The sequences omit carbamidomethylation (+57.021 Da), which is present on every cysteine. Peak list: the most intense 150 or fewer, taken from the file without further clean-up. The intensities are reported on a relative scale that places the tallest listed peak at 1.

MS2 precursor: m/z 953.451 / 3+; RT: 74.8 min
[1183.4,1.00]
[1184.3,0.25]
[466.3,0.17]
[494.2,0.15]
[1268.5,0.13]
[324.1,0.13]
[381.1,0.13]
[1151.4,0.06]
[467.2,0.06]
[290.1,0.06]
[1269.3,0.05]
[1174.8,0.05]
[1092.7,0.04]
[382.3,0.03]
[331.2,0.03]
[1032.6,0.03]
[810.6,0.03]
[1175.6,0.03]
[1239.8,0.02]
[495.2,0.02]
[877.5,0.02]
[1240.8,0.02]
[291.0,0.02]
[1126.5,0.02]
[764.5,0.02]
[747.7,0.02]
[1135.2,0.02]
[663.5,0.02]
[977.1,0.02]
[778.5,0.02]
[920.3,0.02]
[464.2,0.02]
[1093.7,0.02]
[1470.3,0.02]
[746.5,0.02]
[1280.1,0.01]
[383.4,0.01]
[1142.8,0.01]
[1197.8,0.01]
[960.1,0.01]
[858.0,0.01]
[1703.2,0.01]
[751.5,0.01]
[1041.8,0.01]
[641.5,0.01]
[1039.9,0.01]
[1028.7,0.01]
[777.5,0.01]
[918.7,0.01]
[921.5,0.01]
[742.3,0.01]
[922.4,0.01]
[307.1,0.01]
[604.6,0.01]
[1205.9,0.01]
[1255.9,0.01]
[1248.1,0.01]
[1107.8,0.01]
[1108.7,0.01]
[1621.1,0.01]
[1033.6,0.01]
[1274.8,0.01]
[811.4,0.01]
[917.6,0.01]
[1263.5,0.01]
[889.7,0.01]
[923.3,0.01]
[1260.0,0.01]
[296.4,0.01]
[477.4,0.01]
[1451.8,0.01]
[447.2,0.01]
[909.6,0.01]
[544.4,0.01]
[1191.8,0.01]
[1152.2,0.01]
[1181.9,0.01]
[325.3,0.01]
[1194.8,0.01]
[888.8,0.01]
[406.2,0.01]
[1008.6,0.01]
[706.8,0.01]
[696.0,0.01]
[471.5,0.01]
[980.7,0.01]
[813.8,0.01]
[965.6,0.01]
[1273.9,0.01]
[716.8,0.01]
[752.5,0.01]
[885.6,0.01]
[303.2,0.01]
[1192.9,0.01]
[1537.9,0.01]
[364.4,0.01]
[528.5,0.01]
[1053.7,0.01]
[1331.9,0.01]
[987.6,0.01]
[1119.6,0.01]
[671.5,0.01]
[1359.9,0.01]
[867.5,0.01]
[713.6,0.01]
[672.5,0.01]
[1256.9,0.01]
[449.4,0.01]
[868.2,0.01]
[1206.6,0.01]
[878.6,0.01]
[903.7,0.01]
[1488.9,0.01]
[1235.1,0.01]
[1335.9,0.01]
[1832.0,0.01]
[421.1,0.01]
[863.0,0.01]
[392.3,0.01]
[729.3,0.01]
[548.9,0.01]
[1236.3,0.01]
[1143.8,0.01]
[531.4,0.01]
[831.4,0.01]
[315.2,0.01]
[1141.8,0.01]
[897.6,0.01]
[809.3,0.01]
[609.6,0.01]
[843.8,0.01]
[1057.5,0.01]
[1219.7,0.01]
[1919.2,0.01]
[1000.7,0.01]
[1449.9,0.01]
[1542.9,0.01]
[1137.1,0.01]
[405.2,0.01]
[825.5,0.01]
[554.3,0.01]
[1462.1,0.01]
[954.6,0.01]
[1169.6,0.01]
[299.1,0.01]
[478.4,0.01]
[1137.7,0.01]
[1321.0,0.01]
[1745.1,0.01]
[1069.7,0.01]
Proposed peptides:
1) YCGIPGEYWLGNDKISQLTNM(ox)GPTK	0.99
Elemental formula: C126H192N32O40S2 | Monoisotopic mass: 2857.3415 Da | Precursor neutral mass: 2857.331 Da
Fragment matches:
mz,ion
324.1,b2
381.1,b3
382.3,b3 iso1
466.3,a4
494.2,b4
495.2,b4 iso1
810.6,y15(2+)
877.5,y8
878.6,y8 iso1
1032.6,y18-H2O(2+)
1092.7,y10
1093.7,y10 iso1
1183.4,y21(2+)
1268.5,y23(2+)

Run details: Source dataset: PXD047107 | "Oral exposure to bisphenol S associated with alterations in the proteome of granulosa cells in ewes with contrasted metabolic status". The sample was taken from Ovis aries. Recorded for this sample: strain: Ile-de-France; material: granulosa cells from preovulatory follicles; fraction: gel band 3. Peptides were generated by digestion with trypsin. The instrument used was LTQ Orbitrap Velos. Fragment m/z values are accurate only to about 0.5.